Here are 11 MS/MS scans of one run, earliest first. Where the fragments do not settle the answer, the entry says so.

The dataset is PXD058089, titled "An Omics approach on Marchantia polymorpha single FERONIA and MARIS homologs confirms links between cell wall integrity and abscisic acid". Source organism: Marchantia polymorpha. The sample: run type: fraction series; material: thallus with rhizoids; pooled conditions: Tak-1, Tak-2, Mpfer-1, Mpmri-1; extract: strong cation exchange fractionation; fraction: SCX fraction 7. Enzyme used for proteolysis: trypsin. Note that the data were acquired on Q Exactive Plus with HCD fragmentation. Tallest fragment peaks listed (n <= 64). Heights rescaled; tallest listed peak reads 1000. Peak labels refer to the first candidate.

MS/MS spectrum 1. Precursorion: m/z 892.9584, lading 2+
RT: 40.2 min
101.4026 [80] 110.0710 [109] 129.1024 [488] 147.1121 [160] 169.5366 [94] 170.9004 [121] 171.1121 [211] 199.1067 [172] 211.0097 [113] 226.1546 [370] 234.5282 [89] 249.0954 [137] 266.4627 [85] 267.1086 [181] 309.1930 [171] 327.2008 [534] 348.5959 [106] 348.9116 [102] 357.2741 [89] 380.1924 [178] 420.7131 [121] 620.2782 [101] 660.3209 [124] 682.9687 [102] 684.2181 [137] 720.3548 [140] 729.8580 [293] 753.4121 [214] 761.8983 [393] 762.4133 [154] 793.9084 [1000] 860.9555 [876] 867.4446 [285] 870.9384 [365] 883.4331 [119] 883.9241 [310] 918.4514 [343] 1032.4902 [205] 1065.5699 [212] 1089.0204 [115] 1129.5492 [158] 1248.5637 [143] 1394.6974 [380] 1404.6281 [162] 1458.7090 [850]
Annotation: 129.1024 is y1-H2O | 147.1121 is y1 | 171.1121 is a2 | 199.1067 is b2 | 226.1546 is PK internal | 309.1930 is b3-H2O | 327.2008 is b3 | 720.3548 is y6 | 729.8580 is y13++ | 753.4121 is b7 | 793.9084 is y14++ | 860.9555 is p-CH4SO++ | 867.4446 is b8 | 918.4514 is y8 | 1032.4902 is y9 | 1248.5637 is y11 | 1458.7090 is y13
Leading candidate: TPKPLSENPTPM[+15.9949]ETVK
Confidence: 0.90

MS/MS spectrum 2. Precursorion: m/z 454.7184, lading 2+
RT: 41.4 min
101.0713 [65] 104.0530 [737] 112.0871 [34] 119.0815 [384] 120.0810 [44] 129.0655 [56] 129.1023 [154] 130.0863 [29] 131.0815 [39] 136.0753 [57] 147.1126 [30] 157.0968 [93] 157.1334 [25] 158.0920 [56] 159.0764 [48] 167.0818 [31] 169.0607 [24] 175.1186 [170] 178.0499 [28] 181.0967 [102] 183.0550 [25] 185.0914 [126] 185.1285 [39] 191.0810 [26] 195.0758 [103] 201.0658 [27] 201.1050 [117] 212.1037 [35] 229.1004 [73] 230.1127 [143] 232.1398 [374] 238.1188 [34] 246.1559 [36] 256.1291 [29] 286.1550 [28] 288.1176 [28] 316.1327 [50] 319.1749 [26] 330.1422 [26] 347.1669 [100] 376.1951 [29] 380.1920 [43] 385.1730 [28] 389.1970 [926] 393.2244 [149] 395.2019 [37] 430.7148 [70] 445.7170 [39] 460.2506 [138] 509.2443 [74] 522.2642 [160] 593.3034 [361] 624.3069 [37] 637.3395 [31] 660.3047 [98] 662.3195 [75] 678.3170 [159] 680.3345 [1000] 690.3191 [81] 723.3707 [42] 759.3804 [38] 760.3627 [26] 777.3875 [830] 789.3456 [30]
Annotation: 104.0530 is imm. M | 112.0871 is imm. R-NH3 | 120.0810 is imm. F | 131.0815 is SA-CO internal | 157.0968 is PS-CO internal | 158.0920 is y1-NH3 | 159.0764 is SA internal | 167.0818 is PS-H2O internal | 175.1186 is y1 | 185.0914 is PS internal | 201.1050 is a2 | 229.1004 is b2 | 238.1188 is PSA-H2O internal | 246.1559 is y2 | 256.1291 is PSA internal | 288.1176 is SAE internal | 316.1327 is b3 | 376.1951 is y3-NH3 | 380.1920 is y7-H2O++ | 385.1730 is PSAE internal | 389.1970 is y7++ | 393.2244 is y3 | 445.7170 is p-H2O++ | 522.2642 is y4 | 593.3034 is y5 | 662.3195 is y6-H2O | 680.3345 is y6 | 759.3804 is y7-H2O | 760.3627 is y7-NH3 | 777.3875 is y7
Leading candidate: MPSAEFAR
Confidence: 0.99

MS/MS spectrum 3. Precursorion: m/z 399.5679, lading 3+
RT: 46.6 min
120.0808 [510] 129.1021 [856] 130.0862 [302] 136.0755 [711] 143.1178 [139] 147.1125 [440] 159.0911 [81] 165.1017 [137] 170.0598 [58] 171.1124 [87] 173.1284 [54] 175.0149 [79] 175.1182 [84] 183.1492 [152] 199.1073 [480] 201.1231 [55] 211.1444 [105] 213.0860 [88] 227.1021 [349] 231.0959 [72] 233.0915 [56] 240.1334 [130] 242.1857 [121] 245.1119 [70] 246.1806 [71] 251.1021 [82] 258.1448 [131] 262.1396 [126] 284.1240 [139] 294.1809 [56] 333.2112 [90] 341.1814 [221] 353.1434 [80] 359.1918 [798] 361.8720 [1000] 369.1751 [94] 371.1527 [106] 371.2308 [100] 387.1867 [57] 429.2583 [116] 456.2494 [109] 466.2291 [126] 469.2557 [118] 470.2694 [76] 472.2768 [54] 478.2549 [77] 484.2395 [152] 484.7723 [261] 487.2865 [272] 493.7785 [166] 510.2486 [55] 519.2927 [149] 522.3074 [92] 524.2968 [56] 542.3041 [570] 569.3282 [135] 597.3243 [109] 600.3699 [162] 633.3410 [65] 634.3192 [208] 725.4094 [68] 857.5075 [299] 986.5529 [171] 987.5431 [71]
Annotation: 129.1021 is y1-H2O | 130.0862 is y1-NH3 | 147.1125 is y1 | 183.1492 is a2 | 211.1444 is b2 | 240.1334 is GSL-H2O internal | 245.1119 is y2-NH3 | 258.1448 is GSL internal | 262.1396 is y2 | 284.1240 is PEG internal | 341.1814 is y3-H2O | 359.1918 is y3 | 361.8720 is y10+++ | 371.1527 is PEGS internal | 371.2308 is GSLL internal | 387.1867 is EGSL internal | 429.2583 is y8++ | 466.2291 is b5-H2O | 484.2395 is b5 | 484.7723 is y9-H2O++ | 487.2865 is y4 | 493.7785 is y9++ | 542.3041 is y10++ | 569.3282 is a6 | 597.3243 is b6 | 600.3699 is y5 | 857.5075 is y8 | 986.5529 is y9
Leading candidate: LPEGSLLKPDK
Confidence: 0.99

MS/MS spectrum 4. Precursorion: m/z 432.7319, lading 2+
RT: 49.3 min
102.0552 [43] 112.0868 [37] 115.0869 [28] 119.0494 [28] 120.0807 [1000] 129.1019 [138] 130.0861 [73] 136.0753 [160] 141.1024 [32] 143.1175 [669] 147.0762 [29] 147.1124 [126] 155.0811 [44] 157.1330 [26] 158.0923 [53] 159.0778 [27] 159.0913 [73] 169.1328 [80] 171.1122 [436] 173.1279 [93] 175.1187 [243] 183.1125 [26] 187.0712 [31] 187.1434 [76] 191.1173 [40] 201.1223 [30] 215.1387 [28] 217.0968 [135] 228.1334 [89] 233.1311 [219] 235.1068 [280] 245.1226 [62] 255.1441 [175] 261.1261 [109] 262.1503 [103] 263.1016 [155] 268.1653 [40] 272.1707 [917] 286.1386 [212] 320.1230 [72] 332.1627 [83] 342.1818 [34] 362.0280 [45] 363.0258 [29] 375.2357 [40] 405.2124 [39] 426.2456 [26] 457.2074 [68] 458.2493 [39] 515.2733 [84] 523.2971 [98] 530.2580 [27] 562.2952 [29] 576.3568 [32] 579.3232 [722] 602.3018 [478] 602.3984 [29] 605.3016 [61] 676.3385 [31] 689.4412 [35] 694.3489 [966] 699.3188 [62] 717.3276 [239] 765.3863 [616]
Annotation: 112.0868 is imm. R-NH3 | 120.0807 is imm. F | 143.1175 is a2 | 158.0923 is y1-NH3 | 159.0778 is AD-CO internal | 171.1122 is b2 | 173.1279 is LS-CO internal | 175.1187 is y1 | 183.1125 is LS-H2O internal | 187.0712 is AD internal | 201.1223 is LS internal | 245.1226 is y2-NH3 | 262.1503 is y2 | 286.1386 is b3 | 320.1230 is DFG internal | 375.2357 is y3 | 405.2124 is FGLS internal | 562.2952 is y5-NH3 | 579.3232 is y5 | 676.3385 is y6-H2O | 694.3489 is y6 | 765.3863 is y7
Leading candidate: VADFGLSR
Confidence: 0.70
Other candidates: VADFGISR, 0.30
Leucine and isoleucine cannot be told apart here.
Another precursor seems to contribute: FDSGWPR, 2+, precursor 432.70. Ions: 263.1016 is b2 | 272.1707 is y2 | 458.2493 is y3 | 515.2733 is y4 | 602.3018 is y5 | 717.3276 is y6

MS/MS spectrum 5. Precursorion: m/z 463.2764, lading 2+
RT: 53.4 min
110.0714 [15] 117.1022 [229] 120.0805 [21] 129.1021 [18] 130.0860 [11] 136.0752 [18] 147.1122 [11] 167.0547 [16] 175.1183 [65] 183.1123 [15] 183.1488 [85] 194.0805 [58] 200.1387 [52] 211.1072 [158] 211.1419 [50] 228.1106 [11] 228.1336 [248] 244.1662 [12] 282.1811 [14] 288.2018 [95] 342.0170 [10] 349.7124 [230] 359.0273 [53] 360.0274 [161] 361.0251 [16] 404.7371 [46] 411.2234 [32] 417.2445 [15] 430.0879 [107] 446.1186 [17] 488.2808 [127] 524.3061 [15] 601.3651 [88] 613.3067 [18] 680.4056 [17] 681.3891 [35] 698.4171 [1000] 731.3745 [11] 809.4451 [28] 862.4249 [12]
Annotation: 175.1183 is y1 | 183.1488 is PL-CO internal | 200.1387 is a2 | 211.1072 is b2-NH3 | 211.1419 is PL internal | 228.1336 is b2 | 282.1811 is PLA internal | 288.2018 is y2 | 349.7124 is y6++ | 404.7371 is y7-H2O++ | 411.2234 is PLAE internal | 417.2445 is y3 | 488.2808 is y4 | 524.3061 is PLAEL internal | 601.3651 is y5 | 680.4056 is y6-H2O | 681.3891 is y6-NH3 | 698.4171 is y6 | 809.4451 is y7-NH3
Leading candidate: VQPLAELR
Confidence: 0.99

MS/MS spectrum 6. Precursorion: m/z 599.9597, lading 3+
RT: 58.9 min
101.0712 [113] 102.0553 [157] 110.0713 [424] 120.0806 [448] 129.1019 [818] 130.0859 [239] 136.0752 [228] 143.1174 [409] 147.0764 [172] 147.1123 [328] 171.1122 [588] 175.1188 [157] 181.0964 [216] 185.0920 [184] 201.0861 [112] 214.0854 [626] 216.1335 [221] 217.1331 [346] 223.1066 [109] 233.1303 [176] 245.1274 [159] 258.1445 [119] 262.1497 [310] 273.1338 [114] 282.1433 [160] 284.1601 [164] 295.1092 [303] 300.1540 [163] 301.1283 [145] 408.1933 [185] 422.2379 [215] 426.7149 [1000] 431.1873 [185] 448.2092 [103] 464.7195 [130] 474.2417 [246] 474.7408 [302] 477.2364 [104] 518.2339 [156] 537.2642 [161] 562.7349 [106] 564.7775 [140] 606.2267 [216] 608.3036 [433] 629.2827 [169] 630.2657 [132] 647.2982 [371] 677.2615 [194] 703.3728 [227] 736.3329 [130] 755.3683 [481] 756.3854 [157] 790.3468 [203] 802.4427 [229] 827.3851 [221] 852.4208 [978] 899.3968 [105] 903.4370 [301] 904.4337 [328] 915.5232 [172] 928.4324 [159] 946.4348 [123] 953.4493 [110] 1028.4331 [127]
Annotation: 101.0712 is imm. Q | 102.0553 is imm. E | 120.0806 is imm. F | 129.1019 is y1-H2O | 130.0859 is y1-NH3 | 147.1123 is y1 | 216.1335 is b2 | 258.1445 is y2-NH3 | 300.1540 is b3-NH3 | 422.2379 is y3 | 426.7149 is y7++ | 431.1873 is PFAD internal | 464.7195 is b9-H2O++ | 477.2364 is y8++ | 537.2642 is y4 | 608.3036 is y5 | 629.2827 is b6-H2O | 630.2657 is b6-NH3 | 647.2982 is b6 | 755.3683 is y6 | 827.3851 is b8-H2O | 852.4208 is y7 | 928.4324 is b9-H2O | 946.4348 is b9
Leading candidate: SKTNSEPTTPFADFQK
Confidence: 0.99

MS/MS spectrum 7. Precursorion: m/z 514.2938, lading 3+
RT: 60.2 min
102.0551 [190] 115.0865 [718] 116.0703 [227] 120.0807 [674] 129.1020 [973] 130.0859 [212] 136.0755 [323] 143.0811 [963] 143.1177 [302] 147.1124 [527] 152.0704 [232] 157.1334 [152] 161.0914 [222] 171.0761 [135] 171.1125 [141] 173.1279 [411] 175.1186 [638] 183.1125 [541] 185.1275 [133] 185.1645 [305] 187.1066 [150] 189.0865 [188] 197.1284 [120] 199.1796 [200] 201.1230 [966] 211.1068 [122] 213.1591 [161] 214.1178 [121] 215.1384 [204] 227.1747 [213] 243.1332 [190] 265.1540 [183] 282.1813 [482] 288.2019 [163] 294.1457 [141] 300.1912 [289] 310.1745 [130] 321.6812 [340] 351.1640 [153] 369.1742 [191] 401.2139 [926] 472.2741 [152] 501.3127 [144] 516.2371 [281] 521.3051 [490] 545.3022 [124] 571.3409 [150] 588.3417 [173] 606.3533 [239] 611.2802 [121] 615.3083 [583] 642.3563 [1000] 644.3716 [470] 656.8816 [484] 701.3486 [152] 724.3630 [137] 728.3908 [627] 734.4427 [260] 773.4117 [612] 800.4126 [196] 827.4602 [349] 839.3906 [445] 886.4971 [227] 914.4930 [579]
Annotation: 102.0551 is a1 | 175.1186 is y1 | 201.1230 is a2 | 211.1068 is b2-H2O | 321.6812 is y6++ | 369.1742 is b4-H2O | 521.3051 is y10++ | 545.3022 is y5 | 588.3417 is b12-NH3++ | 606.3533 is y12++ | 642.3563 is y6 | 656.8816 is y13++
Leading candidate: EVTGIASIKPPVSSR
Confidence: 0.90

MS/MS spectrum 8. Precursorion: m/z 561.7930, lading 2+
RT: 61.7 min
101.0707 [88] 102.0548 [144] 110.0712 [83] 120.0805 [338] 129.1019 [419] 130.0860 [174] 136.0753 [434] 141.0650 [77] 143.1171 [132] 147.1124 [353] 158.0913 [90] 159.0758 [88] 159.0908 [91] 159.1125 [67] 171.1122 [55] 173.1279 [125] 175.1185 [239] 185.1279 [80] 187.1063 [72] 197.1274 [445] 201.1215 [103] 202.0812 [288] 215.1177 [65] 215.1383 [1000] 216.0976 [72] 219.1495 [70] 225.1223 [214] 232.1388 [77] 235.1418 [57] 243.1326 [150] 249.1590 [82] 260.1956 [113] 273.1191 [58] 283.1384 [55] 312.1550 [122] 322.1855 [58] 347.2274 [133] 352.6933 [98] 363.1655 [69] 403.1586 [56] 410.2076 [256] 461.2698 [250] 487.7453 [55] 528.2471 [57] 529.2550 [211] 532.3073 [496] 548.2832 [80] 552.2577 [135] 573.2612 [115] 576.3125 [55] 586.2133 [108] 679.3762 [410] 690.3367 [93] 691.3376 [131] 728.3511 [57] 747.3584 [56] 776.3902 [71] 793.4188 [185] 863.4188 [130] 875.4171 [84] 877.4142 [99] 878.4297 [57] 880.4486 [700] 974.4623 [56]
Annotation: 102.0548 is a1 | 120.0805 is imm. F | 129.1019 is y1-H2O | 130.0860 is y1-NH3 | 147.1124 is y1 | 173.1279 is LS-CO internal | 201.1215 is LS internal | 202.0812 is SN internal | 215.1383 is a2 | 225.1223 is b2-H2O | 243.1326 is b2 | 260.1956 is y2 | 273.1191 is ANS internal | 312.1550 is b3-H2O | 347.2274 is y3 | 461.2698 is y4 | 532.3073 is y5 | 573.2612 is b5-H2O | 679.3762 is y6 | 776.3902 is y7-NH3 | 793.4188 is y7 | 863.4188 is y8-NH3 | 880.4486 is y8
Leading candidate: ELSNFANSLK
Confidence: 0.99

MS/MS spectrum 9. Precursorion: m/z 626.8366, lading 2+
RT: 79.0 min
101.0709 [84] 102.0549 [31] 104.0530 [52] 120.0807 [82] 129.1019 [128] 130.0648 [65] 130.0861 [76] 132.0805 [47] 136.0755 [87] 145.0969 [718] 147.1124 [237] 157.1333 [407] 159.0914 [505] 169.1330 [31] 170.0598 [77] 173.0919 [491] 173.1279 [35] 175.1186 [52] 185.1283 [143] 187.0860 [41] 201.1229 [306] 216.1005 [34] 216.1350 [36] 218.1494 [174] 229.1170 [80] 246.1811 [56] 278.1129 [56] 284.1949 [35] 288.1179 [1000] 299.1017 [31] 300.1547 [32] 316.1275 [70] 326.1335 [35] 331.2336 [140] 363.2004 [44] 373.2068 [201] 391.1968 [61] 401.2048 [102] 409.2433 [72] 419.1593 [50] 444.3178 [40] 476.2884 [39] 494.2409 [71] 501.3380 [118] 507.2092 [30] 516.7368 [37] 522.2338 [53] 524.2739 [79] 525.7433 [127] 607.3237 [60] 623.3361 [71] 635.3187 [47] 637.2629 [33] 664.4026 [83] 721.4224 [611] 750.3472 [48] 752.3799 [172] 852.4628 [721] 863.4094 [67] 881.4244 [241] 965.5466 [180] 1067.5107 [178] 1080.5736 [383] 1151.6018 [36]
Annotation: 104.0530 is imm. M | 129.1019 is y1-H2O | 130.0861 is y1-NH3 | 136.0755 is imm. Y | 145.0969 is a2 | 147.1124 is y1 | 173.0919 is b2 | 201.1229 is y2-NH3 | 218.1494 is y2 | 229.1170 is DI internal | 278.1129 is GYG internal | 284.1949 is GLI internal | 288.1179 is b3 | 300.1547 is ADI internal | 331.2336 is y3 | 373.2068 is a4 | 391.1968 is GYGL internal | 401.2048 is b4 | 444.3178 is y4 | 501.3380 is y5 | 664.4026 is y6 | 721.4224 is y7 | 852.4628 is y8 | 965.5466 is y9 | 1080.5736 is y10 | 1151.6018 is y11
Leading candidate: TADIMGYGLIAK
Confidence: 0.99
Another precursor seems to contribute: ALWEEVDYVK, 2+, precursor 626.32. Ions: 185.1283 is b2 | 246.1811 is y2 | 409.2433 is y3 | 524.2739 is y4 | 623.3361 is y5 | 752.3799 is y6 | 881.4244 is y7

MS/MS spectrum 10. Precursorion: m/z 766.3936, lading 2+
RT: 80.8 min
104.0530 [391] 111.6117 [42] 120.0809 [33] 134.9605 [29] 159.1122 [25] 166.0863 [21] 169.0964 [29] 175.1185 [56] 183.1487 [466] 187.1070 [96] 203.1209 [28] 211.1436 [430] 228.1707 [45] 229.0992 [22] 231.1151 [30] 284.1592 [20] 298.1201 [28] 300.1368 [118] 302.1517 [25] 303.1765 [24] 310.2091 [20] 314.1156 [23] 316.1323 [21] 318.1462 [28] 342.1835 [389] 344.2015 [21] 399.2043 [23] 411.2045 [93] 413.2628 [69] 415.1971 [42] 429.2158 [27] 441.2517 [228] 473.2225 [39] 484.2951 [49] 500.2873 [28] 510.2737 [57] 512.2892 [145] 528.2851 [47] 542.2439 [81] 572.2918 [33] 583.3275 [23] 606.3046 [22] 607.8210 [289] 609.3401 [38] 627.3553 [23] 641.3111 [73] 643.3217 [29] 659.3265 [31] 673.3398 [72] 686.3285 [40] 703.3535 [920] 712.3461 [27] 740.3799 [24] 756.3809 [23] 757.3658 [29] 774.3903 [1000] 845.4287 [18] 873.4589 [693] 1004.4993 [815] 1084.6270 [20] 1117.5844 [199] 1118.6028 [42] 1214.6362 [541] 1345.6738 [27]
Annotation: 104.0530 is imm. M | 159.1122 is a2 | 169.0964 is b2-H2O | 175.1185 is y1 | 183.1487 is PI-CO internal | 187.1070 is b2 | 203.1209 is MV-CO internal | 211.1436 is PI internal | 229.0992 is MP internal | 231.1151 is MV internal | 298.1201 is SMP-H2O internal | 300.1368 is b3-H2O | 302.1517 is MVA internal | 303.1765 is y2 | 316.1323 is SMP internal | 318.1462 is b3 | 342.1835 is MPI internal | 344.2015 is IMV internal | 399.2043 is MVAP internal | 415.1971 is b4 | 429.2158 is SMPI internal | 441.2517 is PIMV internal | 473.2225 is MPIM internal | 500.2873 is a5 | 510.2737 is b5-H2O | 512.2892 is PIMVA internal | 528.2851 is b5 | 606.3046 is y5 | 607.8210 is y11++ | 609.3401 is PIMVAP internal | 641.3111 is b6-H2O | 659.3265 is b6 | 673.3398 is y12++ | 686.3285 is y6-NH3 | 703.3535 is y6 | 740.3799 is b7-H2O | 756.3809 is y7-H2O | 757.3658 is y7-NH3 | 774.3903 is y7 | 873.4589 is y8 | 1004.4993 is y9 | 1117.5844 is y10 | 1214.6362 is y11 | 1345.6738 is y12
Leading candidate: VSMPIMVAPTAMQR
Confidence: 0.99

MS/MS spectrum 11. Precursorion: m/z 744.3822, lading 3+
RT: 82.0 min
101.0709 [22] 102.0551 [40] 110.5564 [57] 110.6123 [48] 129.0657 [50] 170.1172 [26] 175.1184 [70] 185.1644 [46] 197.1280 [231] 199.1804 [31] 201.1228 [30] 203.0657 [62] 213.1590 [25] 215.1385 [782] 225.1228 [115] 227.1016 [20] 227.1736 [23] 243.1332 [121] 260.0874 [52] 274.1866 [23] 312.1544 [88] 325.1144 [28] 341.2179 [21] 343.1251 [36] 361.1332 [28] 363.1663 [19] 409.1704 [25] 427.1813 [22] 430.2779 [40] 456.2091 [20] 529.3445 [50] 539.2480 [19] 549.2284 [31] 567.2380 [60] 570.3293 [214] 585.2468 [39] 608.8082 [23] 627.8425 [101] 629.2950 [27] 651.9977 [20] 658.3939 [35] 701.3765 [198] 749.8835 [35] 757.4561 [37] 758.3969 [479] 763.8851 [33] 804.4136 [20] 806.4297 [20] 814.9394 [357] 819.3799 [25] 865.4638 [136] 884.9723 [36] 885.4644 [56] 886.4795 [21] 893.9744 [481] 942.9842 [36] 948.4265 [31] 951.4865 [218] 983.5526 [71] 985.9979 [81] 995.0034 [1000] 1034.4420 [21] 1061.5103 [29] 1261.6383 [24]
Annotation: 102.0551 is a1 | 175.1184 is y1 | 201.1228 is IS internal | 203.0657 is SD internal | 215.1385 is a2 | 225.1228 is b2-H2O | 227.1016 is PE internal | 243.1332 is b2 | 260.0874 is SDG internal | 312.1544 is b3-H2O | 361.1332 is SDGT internal | 427.1813 is b4-H2O | 430.2779 is y4 | 529.3445 is y5 | 570.3293 is y10++ | 585.2468 is b6-H2O | 627.8425 is y11++ | 701.3765 is y12++ | 749.8835 is y13-NH3++ | 757.4561 is y7 | 758.3969 is y13++ | 806.4297 is y14-NH3++ | 814.9394 is y14++ | 865.4638 is y15++ | 884.9723 is y16-H2O++ | 885.4644 is y16-NH3++ | 893.9744 is y16++ | 951.4865 is y17++ | 983.5526 is y9 | 985.9979 is y18-H2O++ | 995.0034 is y18++
Leading candidate: EISDGTLNFDRPEVEVAALR
Confidence: 0.99